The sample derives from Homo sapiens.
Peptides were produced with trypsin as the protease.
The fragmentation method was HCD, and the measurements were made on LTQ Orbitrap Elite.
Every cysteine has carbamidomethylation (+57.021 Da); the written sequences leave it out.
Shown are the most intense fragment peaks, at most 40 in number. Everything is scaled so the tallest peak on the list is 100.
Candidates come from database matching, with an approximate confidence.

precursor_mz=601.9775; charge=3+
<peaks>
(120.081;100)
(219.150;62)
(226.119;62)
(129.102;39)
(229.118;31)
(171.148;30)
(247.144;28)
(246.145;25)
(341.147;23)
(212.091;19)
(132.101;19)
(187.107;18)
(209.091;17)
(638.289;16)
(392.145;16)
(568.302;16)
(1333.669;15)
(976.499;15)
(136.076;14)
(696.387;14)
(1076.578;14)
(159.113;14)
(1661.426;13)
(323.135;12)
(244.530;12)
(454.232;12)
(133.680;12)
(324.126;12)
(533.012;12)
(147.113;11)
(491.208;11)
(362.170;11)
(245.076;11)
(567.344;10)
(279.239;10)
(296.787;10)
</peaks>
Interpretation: VFDEFKPLVEEPQNL
Confidence: 0.99
Also possible: none found
PTMs: none | Molecular formula: C84H126N18O26 | Error: +0.9 ppm | Matched intensity: 57% | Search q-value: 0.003 | Source protein: Albumin (ALB, P02768) | Position in protein: 397-411 | Taxon: Homo sapiens | Measured neutral mass: 1802.911 Da | Termini: one end was not made by the enzyme
Matched peaks:
m/z 120.081: immonium F
m/z 219.150: a2
m/z 226.119: internal-PQ
m/z 229.118: y2-NH3
m/z 247.144: b2
m/z 246.145: y2
m/z 132.101: y1
m/z 638.289: b5
m/z 392.145: internal-FDE
m/z 1333.669: b11
m/z 976.499: b8
m/z 454.232: y4-NH3
m/z 491.208: b4
m/z 362.170: b3
m/z 245.076: internal-DE